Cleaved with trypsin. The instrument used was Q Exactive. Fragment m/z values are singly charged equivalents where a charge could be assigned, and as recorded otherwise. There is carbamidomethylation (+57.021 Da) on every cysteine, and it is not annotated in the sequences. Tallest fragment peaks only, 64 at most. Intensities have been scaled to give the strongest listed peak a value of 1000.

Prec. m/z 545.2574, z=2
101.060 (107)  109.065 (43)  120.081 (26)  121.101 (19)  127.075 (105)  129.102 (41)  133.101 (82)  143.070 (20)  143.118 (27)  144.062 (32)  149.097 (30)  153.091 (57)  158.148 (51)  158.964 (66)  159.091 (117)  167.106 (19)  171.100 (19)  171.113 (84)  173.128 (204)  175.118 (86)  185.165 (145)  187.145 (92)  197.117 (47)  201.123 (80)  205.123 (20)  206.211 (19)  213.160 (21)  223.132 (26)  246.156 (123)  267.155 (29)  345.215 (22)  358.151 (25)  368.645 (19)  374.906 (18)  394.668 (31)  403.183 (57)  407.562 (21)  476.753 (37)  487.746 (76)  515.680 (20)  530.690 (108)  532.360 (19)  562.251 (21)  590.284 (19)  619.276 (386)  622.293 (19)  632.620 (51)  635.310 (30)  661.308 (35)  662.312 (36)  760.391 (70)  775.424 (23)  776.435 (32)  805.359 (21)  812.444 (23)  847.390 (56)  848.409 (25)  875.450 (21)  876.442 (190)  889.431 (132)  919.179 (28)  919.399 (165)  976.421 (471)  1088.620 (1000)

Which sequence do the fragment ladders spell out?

The precursor's neutral mass is 1088.500 Da, given m/z 545.2574 and charge 2+.

y-ion ladder, read starting at the C-terminus, from H2O plus a proton (19.018):
y1 175.118: +156.100 = R
y2 246.156: +71.038 = A
y ion 562.251: +316.095 = a stretch of undetermined residues
y ion 619.276: +57.025 = G
y ion 805.359: +186.083 = W
y ion 919.399: +114.040 = a mass that would fit N, or G + G
y ion 976.421: +57.022 = G
From: last y ion; to: whole peptide (MH+); difference: 113.09 = L/I

That gives LG<gap 114.040>WG<gap 316.095>AR; these steps do not settle the rest. Each L may be isoleucine.

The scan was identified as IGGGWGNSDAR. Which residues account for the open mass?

114.040: GG, 114.043 by calculation
316.095: NSD, 316.102 by calculation
Peptide mass: 1088.500 Da (calculated).

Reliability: firm, 99%
Ion assignments:
mz,ion
143.118,a2
159.091,Imm-W
171.113,b2
175.118,y1
246.156,y2
358.151,internal WGN
394.668,y7-NH3++
403.183,y7++
562.251,y5
619.276,y6
805.359,y7
919.399,y9
976.421,y10